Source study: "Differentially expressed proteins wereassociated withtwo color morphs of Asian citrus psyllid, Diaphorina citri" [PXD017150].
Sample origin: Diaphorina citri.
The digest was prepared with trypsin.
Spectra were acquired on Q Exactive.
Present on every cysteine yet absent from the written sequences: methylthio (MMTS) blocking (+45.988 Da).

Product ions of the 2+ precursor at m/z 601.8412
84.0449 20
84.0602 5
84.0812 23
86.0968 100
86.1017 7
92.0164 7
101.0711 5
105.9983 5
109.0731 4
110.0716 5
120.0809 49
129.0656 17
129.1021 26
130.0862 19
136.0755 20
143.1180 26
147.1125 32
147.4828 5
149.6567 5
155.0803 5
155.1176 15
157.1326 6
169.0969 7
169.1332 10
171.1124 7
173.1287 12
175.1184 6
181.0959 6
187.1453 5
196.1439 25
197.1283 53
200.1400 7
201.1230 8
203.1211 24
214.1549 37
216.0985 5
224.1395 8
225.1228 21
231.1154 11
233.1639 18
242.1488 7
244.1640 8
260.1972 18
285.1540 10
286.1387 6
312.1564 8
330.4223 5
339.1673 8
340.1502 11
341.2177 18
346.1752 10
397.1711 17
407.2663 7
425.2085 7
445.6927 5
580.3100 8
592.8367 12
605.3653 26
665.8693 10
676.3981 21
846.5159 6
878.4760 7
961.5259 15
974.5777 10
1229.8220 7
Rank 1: QIDGLAPTFLK
Estimated confidence: very strong, 99%
Modified residues: none; Chemical formula: C56H91N13O16; Monoisotopic mass: 1201.6707 Da; Matched intensity: 59%; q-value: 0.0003; Protein match: LOW QUALITY PROTEIN: twitchin-like (LOC103512392, A0A3Q0IZK0); Location: 113-123; Measured neutral mass: 1201.668 Da; Stretches of unproven order: Q1-I2, G4-L5, P7-T8
Peak identities:
ion	m/z
immonium Q-NH3	84.0449
immonium K-NH3	84.0812
immonium L/I	86.0968
a1	101.0711
immonium F	120.0809
y1-H2O	129.1021
y1-NH3	130.0862
internal GL-CO	143.1180
y1	147.1125
internal AP	169.0969
internal GL	171.1124
a2	214.1549
b2-H2O	224.1395
b2-NH3	225.1228
b2	242.1488
y2	260.1972
internal IDG	286.1387
b3-H2O	339.1673
b3-NH3	340.1502
internal PTF	346.1752
b4-NH3	397.1711
y3	407.2663
b6-H2O	580.3100
parent-H2O++	592.8367
y5	605.3653
y6	676.3981
y8	846.5159
y9	961.5259